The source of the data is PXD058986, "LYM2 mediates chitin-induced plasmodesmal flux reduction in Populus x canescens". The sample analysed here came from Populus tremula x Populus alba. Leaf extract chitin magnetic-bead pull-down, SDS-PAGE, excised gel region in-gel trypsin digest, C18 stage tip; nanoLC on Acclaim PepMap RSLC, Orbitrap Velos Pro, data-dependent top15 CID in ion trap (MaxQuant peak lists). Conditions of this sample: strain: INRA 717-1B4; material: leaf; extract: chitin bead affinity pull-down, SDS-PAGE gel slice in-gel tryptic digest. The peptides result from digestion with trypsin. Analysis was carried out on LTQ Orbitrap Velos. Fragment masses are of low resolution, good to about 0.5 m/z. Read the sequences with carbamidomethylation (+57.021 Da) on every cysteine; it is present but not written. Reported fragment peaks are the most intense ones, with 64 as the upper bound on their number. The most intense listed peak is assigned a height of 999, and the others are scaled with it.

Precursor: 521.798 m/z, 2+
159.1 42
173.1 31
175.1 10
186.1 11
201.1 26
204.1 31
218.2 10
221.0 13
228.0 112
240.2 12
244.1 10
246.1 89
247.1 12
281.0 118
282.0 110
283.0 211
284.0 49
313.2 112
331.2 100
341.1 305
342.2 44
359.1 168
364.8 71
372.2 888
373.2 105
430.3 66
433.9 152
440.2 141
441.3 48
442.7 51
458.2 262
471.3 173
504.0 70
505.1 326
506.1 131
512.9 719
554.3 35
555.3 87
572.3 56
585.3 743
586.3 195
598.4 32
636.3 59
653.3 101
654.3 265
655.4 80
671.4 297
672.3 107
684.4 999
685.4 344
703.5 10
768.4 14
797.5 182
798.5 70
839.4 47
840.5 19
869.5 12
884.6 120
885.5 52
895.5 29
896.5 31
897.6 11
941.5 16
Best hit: TGSIVNVPAGK (99%)
Theoretical neutral mass: 1041.5819 Da
Matched intensity: 83%
Bond coverage: 9 of 10
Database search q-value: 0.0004
Residues whose order the peaks leave open: T1-G2
Annotated peaks: 159.1 b_2, 186.1 y_2-H2O, 204.1 y_2, 228.0 b_3-H2O, 246.1 b_3, 331.2 a_4, 341.1 b_4-H2O, 359.1 b_4, 372.2 y_4, 373.2 y_4 isotope, 430.3 a_5, 433.9 y_9-H2O²⁺, 440.2 b_5-H2O, 441.3 b_5-H2O isotope, 442.7 y_9²⁺, 458.2 b_5, 471.3 y_5, 512.9 p-H2O²⁺, 554.3 b_6-H2O, 555.3 b_6-NH3, 572.3 b_6, 585.3 y_6, 586.3 y_6 isotope, 653.3 b_7-H2O, 654.3 b_7-NH3, 655.4 b_7-NH3 isotope, 671.4 b_7, 672.3 b_7 isotope, 684.4 y_7, 685.4 y_7 isotope, 768.4 b_8, 797.5 y_8, 798.5 y_8 isotope, 839.4 b_9, 840.5 b_9 isotope, 884.6 y_9, 885.5 y_9 isotope, 896.5 b_10, 897.6 b_10 isotope